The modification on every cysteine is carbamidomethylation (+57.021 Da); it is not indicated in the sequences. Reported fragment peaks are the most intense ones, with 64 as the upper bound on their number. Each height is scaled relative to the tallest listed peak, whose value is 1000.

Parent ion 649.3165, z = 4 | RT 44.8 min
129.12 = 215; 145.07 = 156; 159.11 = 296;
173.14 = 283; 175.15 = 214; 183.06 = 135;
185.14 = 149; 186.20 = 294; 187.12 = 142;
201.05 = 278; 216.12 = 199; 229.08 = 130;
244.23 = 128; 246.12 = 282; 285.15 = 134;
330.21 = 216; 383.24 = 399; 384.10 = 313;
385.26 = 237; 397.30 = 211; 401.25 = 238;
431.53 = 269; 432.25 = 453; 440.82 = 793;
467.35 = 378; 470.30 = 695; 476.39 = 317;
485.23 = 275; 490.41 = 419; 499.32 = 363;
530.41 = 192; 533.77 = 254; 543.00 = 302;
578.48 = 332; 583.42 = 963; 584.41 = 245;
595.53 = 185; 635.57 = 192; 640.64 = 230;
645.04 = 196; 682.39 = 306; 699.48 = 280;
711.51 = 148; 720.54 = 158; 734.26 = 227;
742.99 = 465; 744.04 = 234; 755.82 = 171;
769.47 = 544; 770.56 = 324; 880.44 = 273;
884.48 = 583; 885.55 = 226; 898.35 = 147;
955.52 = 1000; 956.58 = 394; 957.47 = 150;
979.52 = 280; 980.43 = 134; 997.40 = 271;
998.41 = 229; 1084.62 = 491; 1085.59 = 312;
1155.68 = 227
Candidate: EAKEHSESVISGANAEADSVLSHAR
Conf.: confident, 99%
Alternative assignments: -
Calculated mass: 2593.2368 Da
Error: +0.0 ppm
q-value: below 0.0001
Species: Mycolicibacterium smegmatis
Order not shown by the fragments: E1-A2, K3-S8, G12-A13, S19-V20
Fragment annotation: a2 = 173.14; y1 = 175.15; b2-18 = 183.06; b2 = 201.05; y2 = 246.12; y3 = 383.24; y4 = 470.30; b9^2 = 499.32; y10^2 = 543.00; y11^2 = 578.48; y5 = 583.42; y5 isotope = 584.41; y12^2 = 635.57; precursor-18^4 = 645.04; y6 or b6 = 682.39; y14^2 = 699.48; b14-18^2 = 711.51; b14^2 = 720.54; y15^2 = 742.99; b15^2 = 755.82; y7 = 769.47; y7 isotope = 770.56; b8-18 = 880.44; y8 = 884.48; y8 isotope = 885.55; b8 = 898.35; y9 = 955.52; y9 isotope = 956.58; b9-18 = 979.52; b9 = 997.40; y10 = 1084.62; y10 isotope = 1085.59; y11 = 1155.68

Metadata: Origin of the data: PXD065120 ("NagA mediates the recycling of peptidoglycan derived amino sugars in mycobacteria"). Sample source (organism): Mycolicibacterium smegmatis. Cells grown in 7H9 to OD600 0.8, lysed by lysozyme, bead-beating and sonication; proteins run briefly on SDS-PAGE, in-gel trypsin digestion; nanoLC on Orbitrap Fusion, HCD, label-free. Recorded for this sample: material: whole cells; medium: Middlebrook 7H9; time: mid-exponential phase (OD600 0.8); genotype: wild type. Protease for the digest: trypsin. Instrument: Orbitrap Fusion. Fragment m/z values are accurate only to about 0.5.